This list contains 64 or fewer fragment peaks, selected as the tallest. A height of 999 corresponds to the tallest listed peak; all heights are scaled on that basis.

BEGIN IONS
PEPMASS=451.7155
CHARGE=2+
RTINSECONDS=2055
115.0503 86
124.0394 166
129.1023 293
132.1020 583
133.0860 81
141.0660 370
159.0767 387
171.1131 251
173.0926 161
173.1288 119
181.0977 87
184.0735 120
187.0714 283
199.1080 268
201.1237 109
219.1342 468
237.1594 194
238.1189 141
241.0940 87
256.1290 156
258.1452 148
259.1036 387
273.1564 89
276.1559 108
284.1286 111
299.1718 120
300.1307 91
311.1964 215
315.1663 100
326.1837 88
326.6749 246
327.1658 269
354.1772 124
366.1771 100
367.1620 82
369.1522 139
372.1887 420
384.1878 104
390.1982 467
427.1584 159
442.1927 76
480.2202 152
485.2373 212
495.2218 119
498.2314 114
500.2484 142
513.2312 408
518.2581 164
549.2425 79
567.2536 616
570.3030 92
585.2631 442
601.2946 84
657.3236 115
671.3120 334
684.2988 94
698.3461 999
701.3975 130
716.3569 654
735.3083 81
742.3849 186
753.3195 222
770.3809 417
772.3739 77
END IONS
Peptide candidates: {"GEPTGAGGGSL": "99%"}
Mods: none
Formula: C36H59N11O16
Backbone bonds with an ion: 7 of 10
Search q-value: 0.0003
Protein's organism: Homo sapiens
Neutral mass: 901.416 Da
Order not shown by the fragments: G1-E2, P3-T4
Peaks accounted for:
int. GG 115.0503
y1 132.1020
a2 159.0767
int. PT-CO 171.1131
int. PT-H2O 181.0977
b2 187.0714
int. PT 199.1080
y2-H2O 201.1237
y2 219.1342
a3 256.1290
y3-H2O 258.1452
int. GGGS 259.1036
y3 276.1559
y4-H2O 315.1663
int. PTGA 327.1658
b4-H2O 367.1620
y5-H2O 372.1887
int. PTGAG 384.1878
y5 390.1982
b5 442.1927
a6 485.2373
b6-H2O 495.2218
y7-H2O 500.2484
b6 513.2312
y7 518.2581
y8-H2O 601.2946
b9 684.2988
y9-H2O 698.3461
y9 716.3569
b10-H2O 753.3195

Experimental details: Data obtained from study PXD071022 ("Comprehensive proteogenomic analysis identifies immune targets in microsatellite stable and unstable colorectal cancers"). Origin (species): Homo sapiens. Experimental condition: material: primary tumor tissue (colon); clinical group: colorectal adenocarcinoma; extract: HLA class I peptides (W6/32 immunoprecipitation). Protease treatment was omitted before the peptides were measured. Instrument of acquisition: Orbitrap Ascend.